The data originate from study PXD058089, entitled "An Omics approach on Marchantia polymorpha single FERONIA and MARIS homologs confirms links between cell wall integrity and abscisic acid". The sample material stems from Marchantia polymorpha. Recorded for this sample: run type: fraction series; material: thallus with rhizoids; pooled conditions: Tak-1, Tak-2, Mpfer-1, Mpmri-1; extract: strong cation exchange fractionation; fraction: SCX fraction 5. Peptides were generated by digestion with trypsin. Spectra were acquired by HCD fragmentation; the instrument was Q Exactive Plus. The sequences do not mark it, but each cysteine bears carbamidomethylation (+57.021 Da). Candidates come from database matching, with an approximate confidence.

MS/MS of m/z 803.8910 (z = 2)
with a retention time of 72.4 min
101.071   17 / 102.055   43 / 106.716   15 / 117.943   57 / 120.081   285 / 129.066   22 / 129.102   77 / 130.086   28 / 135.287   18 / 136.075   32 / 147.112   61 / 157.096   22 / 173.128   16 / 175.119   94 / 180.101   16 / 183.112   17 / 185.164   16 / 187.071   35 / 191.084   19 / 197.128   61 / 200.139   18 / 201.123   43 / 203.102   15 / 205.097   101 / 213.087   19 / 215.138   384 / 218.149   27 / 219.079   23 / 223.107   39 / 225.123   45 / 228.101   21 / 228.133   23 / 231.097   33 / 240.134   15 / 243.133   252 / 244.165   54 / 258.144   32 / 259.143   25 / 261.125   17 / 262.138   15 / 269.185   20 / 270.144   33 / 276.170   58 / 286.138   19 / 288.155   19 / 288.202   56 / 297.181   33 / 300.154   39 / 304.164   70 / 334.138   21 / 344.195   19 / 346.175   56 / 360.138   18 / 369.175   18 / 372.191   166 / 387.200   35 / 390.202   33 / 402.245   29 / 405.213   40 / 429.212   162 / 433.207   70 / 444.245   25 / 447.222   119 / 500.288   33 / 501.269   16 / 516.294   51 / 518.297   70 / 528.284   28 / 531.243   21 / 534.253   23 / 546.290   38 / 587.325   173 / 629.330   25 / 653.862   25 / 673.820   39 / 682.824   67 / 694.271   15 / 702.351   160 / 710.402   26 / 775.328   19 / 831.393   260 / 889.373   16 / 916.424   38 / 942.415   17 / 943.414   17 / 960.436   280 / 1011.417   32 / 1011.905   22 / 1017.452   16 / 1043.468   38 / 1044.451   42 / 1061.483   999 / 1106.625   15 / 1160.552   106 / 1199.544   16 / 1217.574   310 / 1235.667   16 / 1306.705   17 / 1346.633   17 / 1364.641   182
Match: EIFGVTEEDANNIR (99%)
Mass error: +2.5 ppm; Bonds covered: 11 of 13; Observed mass: 1605.767 Da; Order not shown by the fragments: E1-I2, A10-N11
Fragment assignments: 102.055 [a1], 120.081 [imm(F)], 129.102 [internal GV-CO], 157.096 [internal GV], 173.128 [internal VT-CO], 175.119 [y1], 183.112 [internal VT-H2O], 187.071 [internal DA], 200.139 [internal NI-CO], 201.123 [internal VT], 203.102 [internal TE-CO], 205.097 [internal FG], 213.087 [internal TE-H2O], 215.138 [a2], 225.123 [b2-H2O], 228.133 [internal NI], 231.097 [internal TE], 240.134 [internal GVT-H2O], 243.133 [b2], 258.144 [internal GVT], 288.202 [y2], 304.164 [internal FGV], 360.138 [internal TEE], 372.191 [b3-H2O], 390.202 [b3], 402.245 [y3], 405.213 [internal FGVT], 429.212 [b4-H2O], 447.222 [b4], 518.297 [a5], 528.284 [b5-H2O], 531.243 [y9 2+], 546.290 [b5], 587.325 [y5], 629.330 [b6-H2O], 673.820 [y12-H2O 2+], 682.824 [y12 2+], 702.351 [y6], 831.393 [y7], 943.414 [y8-NH3], 960.436 [y8], 1043.468 [y9-H2O], 1044.451 [y9-NH3], 1061.483 [y9], 1160.552 [y10], 1217.574 [y11], 1346.633 [y12-H2O], 1364.641 [y12]